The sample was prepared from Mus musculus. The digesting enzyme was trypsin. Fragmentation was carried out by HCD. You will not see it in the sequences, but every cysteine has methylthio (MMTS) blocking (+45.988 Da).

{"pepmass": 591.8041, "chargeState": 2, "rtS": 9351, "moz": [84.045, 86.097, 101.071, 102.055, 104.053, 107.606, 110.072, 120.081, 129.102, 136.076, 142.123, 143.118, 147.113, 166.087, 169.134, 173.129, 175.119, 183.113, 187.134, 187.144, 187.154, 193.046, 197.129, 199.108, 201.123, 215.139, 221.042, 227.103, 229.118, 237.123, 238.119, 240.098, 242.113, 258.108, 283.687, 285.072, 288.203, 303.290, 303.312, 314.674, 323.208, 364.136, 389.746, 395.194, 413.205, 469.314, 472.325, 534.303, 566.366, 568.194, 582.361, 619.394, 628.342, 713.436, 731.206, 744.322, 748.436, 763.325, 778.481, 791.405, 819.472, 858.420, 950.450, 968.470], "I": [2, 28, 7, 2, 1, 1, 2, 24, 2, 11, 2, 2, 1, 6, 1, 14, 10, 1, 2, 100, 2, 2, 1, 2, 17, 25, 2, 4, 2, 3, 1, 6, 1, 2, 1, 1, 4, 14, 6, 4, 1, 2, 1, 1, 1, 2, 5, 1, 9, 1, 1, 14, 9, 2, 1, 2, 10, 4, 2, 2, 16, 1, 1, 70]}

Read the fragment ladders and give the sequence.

Given a precursor m/z of 591.8041 and a charge of 2+, the neutral mass equals 1181.594 Da.

y series, read from the C-terminus, beginning at water plus a proton (19.018):
y1 175.119: +156.101 = R
y2 288.203: +113.084 = L/I
y4 472.325: +184.122 = a gap (could be A + L/I, in either order)
y5 619.394: +147.069 = F
y6 748.436: +129.042 = E
y7 819.472: +71.036 = A
y8 968.470: +148.998 = C(+45.99)
Last y -> MH+ (whole peptide): 214.13 = a gap (could be L/I + T, in either order)

Start at 1.007 (a proton) and follow the b series from the N-terminus:
b2 215.139: +214.132 = a gap (could be L/I + T, in either order)
b3 364.136: +148.997 = C(+45.99)

So far the sequence reads (214.132 Da)CAEF(184.122 Da)LR, with masses in place of the unread parts. L is written for L/I.

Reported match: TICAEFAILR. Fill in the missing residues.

- TI: calculated 214.132, observed 214.132
- AI: calculated 184.121, observed 184.122
The whole peptide comes to 1181.594 Da, against 1181.594 measured.

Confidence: 99%
Fragment ions:
ion	m/z
y1	175.119
y2	288.203
y4	472.325
y5	619.394
y6	748.436
y7	819.472
y8	968.470
b2	215.139
b3	364.136
b2-H2O	197.129
a2	187.144
int(CA-CO)	193.046
int(CA)	221.042
Imm-E-H2O	84.045
Imm-L/I	86.097
Imm-E	102.055
Imm-F	120.081